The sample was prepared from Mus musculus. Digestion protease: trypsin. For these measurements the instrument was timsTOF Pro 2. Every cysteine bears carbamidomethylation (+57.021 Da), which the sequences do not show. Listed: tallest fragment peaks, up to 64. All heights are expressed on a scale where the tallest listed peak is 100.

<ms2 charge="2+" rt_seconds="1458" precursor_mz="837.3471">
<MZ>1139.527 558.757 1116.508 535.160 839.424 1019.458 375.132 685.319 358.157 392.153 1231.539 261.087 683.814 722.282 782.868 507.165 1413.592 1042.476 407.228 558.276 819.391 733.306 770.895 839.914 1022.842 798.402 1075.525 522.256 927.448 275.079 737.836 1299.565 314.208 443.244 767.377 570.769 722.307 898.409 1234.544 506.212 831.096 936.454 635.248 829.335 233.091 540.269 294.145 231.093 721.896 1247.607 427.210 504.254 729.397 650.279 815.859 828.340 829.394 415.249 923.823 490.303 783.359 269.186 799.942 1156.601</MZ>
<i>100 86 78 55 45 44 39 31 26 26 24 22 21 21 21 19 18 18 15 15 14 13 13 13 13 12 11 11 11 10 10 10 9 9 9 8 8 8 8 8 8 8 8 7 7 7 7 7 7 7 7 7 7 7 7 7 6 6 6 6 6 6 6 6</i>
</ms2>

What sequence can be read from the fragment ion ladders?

Neutral mass 1672.680 Da (precursor m/z 837.3471, 2+).

For the y series, read from the C-terminus and start from water plus a proton (19.018):
y2 294.145: +275.127 = a gap that could be F + Q, or K + M(+15.99)
y3 407.228: +113.083 = L/I
y4 522.256: +115.028 = D
y5 685.319: +163.063 = Y
y6 798.402: +113.083 = L/I
y7 927.448: +129.046 = E
y8 1042.476: +115.028 = D
y9 1139.527: +97.051 = P
y10 1299.565: +160.038 = C(+57.02)
y11 1413.592: +114.027 = N
Taking the last y ion from MH+ leaves 260.09 = a gap that could be E + M

b series | from N-terminus | start H+ (1.007):
b2 261.087: +260.080 = a gap that could be E + M
b3 375.132: +114.045 = N
b4 535.160: +160.028 = C(+57.02)

Reading, N- to C-terminus: (260.080 Da)NCPDELYDL(275.127 Da) (unresolved stretches are given as masses). L stands for leucine or isoleucine, which have the same mass.

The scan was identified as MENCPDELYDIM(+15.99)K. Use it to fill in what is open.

The gap of 260.080 is ME, calculated 260.083.
The gap of 275.127 is M(+15.99)K, calculated 275.130.
The whole peptide comes to 1672.678 Da, against 1672.680 measured.

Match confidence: high, 99%
Annotated peaks:
ion	m/z
y2	294.145
y3	407.228
y4	522.256
y5	685.319
y6	798.402
y7	927.448
y8	1042.476
y9	1139.527
y10	1299.565
y10(2+)	650.279
y11	1413.592
b2	261.087
b3	375.132
b4	535.160
y4-18	504.254
y9-64	1075.525
a2	233.091
a4	507.165
precursor-18(2+)	828.340
DEL internal	358.157